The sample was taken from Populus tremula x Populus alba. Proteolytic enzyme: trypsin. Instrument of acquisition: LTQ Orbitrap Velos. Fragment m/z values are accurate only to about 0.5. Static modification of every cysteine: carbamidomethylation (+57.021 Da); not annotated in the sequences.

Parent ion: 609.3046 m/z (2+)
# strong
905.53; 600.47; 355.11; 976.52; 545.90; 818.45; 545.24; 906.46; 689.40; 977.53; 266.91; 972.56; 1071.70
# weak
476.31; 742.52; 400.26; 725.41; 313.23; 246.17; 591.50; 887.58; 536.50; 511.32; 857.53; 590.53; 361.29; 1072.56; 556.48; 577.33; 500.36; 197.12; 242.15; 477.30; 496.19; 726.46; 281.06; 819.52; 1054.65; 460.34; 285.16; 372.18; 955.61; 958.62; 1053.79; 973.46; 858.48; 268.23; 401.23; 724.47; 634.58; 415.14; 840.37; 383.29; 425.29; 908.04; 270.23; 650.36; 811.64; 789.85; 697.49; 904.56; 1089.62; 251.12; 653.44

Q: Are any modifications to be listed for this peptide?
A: The answer is no.

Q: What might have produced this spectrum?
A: GALASENVDDVK
Conf.: confident

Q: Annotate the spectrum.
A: b3 at 242.15, y2 at 246.17, a4 at 285.16, b4 at 313.23, y3 at 361.29, b5-NH3 at 383.29, b5 at 400.26, b5 M+1 at 401.23, y4 at 476.31, y4 M+1 at 477.30, b6-H2O at 511.32, y10-H2O^2 at 536.50, y10^2 at 545.24, parent-H2O^2 at 600.47, y6 at 689.40, b8-H2O at 724.47, b8-NH3 at 725.41, b8-NH3 M+1 at 726.46, b8 at 742.52, y7 at 818.45, y7 M+1 at 819.52, b9-NH3 at 840.37, b9 at 857.53, b9 M+1 at 858.48, y8 at 905.53, y8 M+1 at 906.46, b10 at 972.56, b10 M+1 at 973.46, y9 at 976.52, y9 M+1 at 977.53, b11 at 1071.70, y10 at 1089.62

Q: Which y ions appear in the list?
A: y2, y3, y4, y6, y7, y8, y9 and y10.

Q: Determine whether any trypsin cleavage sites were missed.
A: Missed sites: 0.